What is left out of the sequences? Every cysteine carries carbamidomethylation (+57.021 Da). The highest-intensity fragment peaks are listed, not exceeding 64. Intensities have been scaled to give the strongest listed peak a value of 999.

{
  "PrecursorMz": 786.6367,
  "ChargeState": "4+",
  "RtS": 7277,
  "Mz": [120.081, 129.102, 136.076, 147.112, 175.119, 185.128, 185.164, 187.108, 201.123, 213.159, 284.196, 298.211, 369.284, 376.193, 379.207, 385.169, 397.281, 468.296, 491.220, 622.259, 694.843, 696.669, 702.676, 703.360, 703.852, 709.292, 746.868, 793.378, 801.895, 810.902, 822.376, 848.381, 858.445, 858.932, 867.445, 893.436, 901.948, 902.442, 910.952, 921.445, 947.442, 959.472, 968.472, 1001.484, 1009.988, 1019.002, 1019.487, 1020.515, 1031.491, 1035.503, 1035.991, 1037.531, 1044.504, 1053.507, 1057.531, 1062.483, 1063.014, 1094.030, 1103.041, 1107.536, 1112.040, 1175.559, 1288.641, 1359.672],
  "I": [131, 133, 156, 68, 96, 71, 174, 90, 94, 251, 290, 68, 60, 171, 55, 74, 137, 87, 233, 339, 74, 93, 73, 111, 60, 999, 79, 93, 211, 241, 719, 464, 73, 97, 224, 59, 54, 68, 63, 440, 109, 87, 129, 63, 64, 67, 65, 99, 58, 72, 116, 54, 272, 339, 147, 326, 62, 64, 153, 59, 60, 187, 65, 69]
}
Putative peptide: QIHEEEIRELQSQISDTSVVLSMDNSR
Certainty: confident, 99%
Calculated mass: 3142.5201 Da
Intensity explained: 61%
Backbone bonds with an ion: 16 of 26
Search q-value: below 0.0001
From protein: Keratin, type II cytoskeletal 8 (Krt8, P11679)
Position in protein: 232-258
Protein's organism: Mus musculus
Stretches of unproven order: Q1-H3, E4-Q11, N25-S26
Interpreted peaks: 175.12 y1, 185.16 internal VL-CO, 187.11 internal SV, 201.12 internal IS, 213.16 internal VL, 376.19 y3, 379.21 b3, 491.22 y4, 622.26 y5, 694.84 b11-NH3++, 703.36 b11++, 709.29 y6, 746.87 b12++, 801.90 b13-H2O++, 810.90 b13++, 822.38 y7, 858.45 b14-H2O++, 858.93 b14-NH3++, 867.45 b14++, 901.95 b15-H2O++, 902.44 b15-NH3++, 910.95 b15++, 921.45 y8, 959.47 b16-H2O++, 968.47 b16++, 1009.99 b17-H2O++, 1019.00 b17++, 1020.52 y9, 1053.51 b18-H2O++, 1103.04 b19-H2O++, 1107.54 y10, 1112.04 b19++

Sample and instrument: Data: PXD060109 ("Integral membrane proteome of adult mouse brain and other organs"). The sample was prepared from Mus musculus. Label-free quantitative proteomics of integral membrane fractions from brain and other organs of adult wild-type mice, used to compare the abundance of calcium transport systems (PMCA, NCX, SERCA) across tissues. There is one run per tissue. Sample details: genotype: wild type; material: lung; extract: integral membrane fraction (carbonate-extracted); time: adult. The proteins were cleaved with trypsin.